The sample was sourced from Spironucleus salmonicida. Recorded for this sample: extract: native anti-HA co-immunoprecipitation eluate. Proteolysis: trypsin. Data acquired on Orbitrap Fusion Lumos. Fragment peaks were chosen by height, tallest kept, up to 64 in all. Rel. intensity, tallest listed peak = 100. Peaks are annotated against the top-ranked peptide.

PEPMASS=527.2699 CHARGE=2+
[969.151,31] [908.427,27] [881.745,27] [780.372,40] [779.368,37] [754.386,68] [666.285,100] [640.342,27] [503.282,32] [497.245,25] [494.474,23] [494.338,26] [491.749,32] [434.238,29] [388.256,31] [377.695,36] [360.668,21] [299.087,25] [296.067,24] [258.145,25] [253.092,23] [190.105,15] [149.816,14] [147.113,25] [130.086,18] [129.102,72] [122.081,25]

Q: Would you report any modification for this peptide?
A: No modification to report.

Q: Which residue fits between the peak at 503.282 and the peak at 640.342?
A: A residue mass of 137.059, that of histidine (H), matches the observed gap of 137.060.

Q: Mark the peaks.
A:
129.10: y1-H2O
130.09: y1-NH3
147.11: y1
253.09: int(HD)
258.15: y2-NH3
377.70: y6²⁺
388.26: y3
434.24: y7²⁺
491.75: y8²⁺
503.28: y4
640.34: y5
666.29: b6
754.39: y6
779.37: b7

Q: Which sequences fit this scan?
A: ADINHDIQK
Posterior probability: 99%